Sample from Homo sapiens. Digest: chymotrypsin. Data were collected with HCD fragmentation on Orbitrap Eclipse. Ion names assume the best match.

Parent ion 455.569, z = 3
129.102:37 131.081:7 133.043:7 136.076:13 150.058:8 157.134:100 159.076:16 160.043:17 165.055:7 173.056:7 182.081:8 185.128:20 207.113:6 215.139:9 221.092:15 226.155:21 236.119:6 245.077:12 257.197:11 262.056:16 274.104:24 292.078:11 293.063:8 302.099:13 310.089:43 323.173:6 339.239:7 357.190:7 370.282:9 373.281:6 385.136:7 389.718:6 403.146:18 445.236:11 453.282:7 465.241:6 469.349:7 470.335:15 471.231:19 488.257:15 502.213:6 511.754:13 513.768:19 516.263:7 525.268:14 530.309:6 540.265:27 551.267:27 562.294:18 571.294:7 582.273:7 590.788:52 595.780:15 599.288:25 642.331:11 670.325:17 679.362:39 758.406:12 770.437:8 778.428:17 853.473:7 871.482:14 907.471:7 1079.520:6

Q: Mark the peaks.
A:
- 150.058: y1
- 310.089: y2
- 551.267: y4
- 679.362: y5
- 778.428: y6
- 389.718: y6^2
- 907.471: y7
- 511.754: y8^2
- 1079.520: y9
- 540.265: y9^2
- 590.788: y10^2
- 185.128: b2
- 292.078: y2-H2O
- 445.236: y7-H2O^2
- 582.273: y10-NH3^2
- 157.134: a2
- 274.104: internal TGD
- 302.099: internal GDE
- 370.282: internal KKI
- 403.146: internal TGDE
- 469.349: internal VKKI
- 530.309: internal KKIC[+57.0215]
- 133.043: immonium C(cam)

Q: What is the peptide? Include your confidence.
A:
* ALTGDEVKKIC[+57.0215]M (99%)

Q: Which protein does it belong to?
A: Small ribosomal subunit protein eS4, X isoform (RPS4X, P62701), residues 55 to 66 (not unique: other genes encoding it, 2).

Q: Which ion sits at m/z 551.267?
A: The peak at m/z 551.267 is the ion y4, which here means the last 4 residues (KICM), charge 1+.

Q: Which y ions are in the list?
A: y1, y2, y4, y5, y6, y7, y8, y9 and y10.

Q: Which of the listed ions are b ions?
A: b2.